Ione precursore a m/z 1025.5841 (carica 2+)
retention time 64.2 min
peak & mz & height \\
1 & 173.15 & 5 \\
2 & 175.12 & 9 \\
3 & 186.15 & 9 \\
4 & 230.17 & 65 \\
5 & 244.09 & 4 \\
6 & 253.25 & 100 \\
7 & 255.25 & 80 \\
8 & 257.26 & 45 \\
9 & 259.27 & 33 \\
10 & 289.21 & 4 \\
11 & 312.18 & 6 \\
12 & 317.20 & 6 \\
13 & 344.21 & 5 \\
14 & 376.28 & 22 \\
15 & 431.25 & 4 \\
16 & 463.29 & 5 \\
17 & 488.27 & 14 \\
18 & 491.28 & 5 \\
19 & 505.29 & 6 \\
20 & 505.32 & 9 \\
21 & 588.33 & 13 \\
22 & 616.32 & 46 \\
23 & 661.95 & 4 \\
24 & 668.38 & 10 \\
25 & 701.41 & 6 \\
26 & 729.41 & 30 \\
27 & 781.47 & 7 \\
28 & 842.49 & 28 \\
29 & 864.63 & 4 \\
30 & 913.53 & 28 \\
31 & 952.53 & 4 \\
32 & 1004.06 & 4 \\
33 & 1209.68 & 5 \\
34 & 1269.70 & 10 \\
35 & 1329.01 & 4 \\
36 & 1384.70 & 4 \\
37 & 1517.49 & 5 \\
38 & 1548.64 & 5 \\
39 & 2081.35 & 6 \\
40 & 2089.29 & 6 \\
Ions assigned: 230.17 = intact tag; 289.21 = a1; 317.20 = b1; 376.28 = y1; 431.25 = b2; 488.27 = b3; 505.32 = y2; 588.33 = a4; 616.32 = b4; 668.38 = y3; 701.41 = a5; 729.41 = b5; 781.47 = y4; 842.49 = b6; 913.53 = b7; 1269.70 = b10
Top candidate: [TMT6plex]-SNGQILAINEIYEK[TMT6plex] 99%
PTMs: a TMT 6/10/11-plex tag on the N-terminus and a TMT 6/10/11-plex tag on K14; Elemental formula: C86[13C]8H154N20[15N]2O28; Precursor mass error: +1.2 ppm; Bond coverage: 11 of 13; From protein: 60S ribosomal protein L18a-2 (KIW84_015067, A0A9D5GZV6); Protein's organism: Pisum sativum; Residues whose order the peaks leave open: I8-E10

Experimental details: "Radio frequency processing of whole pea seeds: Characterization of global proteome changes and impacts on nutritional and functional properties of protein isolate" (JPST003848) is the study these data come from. This sample is of Lathyrus oleraceus subsp. oleraceus origin. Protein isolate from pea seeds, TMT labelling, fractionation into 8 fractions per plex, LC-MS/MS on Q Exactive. Conditions of this sample: material: seed protein isolate. Cleavage enzyme: trypsin. Acquired on Q Exactive.